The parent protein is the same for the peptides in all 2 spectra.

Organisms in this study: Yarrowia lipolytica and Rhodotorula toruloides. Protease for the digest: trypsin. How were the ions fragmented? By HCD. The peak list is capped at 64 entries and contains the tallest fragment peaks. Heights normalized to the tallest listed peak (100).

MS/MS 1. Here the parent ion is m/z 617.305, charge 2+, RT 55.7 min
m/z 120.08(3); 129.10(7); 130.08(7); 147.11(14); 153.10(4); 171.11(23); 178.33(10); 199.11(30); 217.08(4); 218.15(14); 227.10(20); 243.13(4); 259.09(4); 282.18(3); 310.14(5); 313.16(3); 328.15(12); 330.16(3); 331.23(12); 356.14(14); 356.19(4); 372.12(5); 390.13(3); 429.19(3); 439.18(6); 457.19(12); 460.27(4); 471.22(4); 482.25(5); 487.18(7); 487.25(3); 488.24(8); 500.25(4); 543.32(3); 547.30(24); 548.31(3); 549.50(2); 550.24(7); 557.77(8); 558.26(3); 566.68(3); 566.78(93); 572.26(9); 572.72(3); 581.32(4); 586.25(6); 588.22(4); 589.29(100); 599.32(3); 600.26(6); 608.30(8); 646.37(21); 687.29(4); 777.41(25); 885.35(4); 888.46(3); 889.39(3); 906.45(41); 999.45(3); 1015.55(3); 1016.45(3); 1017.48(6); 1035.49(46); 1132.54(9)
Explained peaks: y1 (147.11), y2 (218.15), y3 (331.23), y4 (460.27), y5 (547.30), y6 (646.37), y7 (777.41), y8 (906.45), y9 (1035.49), y10 (1132.54), y10^2 (566.78), b2 (199.11), b3 (328.15), b4 (457.19), b6 (687.29), b9 (1016.45), y1-18 (129.10), y1-17 (130.08), y9-18 (1017.48), y10-18^2 (557.77), y10-17^2 (558.26), b3-18 (310.14), b4-18 (439.18), b8-18 (885.35), a2 (171.11), parent-18^2 (608.30), int. SE (217.08), int. PE (227.10), int. EE (259.09), int. SEL (330.16), int. PEE (356.14), int. EEM (390.13), int. PEEM (487.18), int. PEEMV (586.25)
Candidate peptides: {"TPEEMVSELAK": "99%"}

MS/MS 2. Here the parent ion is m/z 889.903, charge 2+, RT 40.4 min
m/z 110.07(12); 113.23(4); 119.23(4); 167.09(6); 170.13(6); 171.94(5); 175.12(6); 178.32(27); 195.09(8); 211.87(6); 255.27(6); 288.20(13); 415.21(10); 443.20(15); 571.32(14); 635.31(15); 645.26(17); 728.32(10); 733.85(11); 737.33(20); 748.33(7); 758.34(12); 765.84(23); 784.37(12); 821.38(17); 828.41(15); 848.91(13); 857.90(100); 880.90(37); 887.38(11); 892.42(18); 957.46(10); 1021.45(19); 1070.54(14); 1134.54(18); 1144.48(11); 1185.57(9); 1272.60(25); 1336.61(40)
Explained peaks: y1 (175.12), y2 (288.20), y5 (635.31), y7 (821.38), y8 (892.42), y9 (1021.45), y10 (1134.54), y12 (1336.61), y13^2 (737.33), y14^2 (765.84), b4 (443.20), b6 (645.26), b7 (758.34), b8 (887.38), b11 (1144.48), y5-64 (571.32), y8-64 (828.41), y9-64 (957.46), y10-64 (1070.54), y11-64 (1185.57), y12-64 (1272.60), y13-18^2 (728.32), y14-64^2 (733.85), a4 (415.21), parent-64^2 (857.90), parent-18^2 (880.90), int. GH-28 (167.09), int. GH (195.09), imm(H) (110.07)
Candidate peptides: {"FTGHSDLEAADAM[Oxidation]ELR": "99%"}

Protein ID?
3-hydroxyisobutyryl-CoA hydrolase (FGENESH: predicted gene_7.106, A0A0K3CH59, Rhodotorula toruloides).

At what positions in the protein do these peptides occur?
TPEEMVSELAK (297-307), FTGHSDLEAADAMELR (327-342).

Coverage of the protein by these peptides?
5% coverage, from 27 of 541 residues.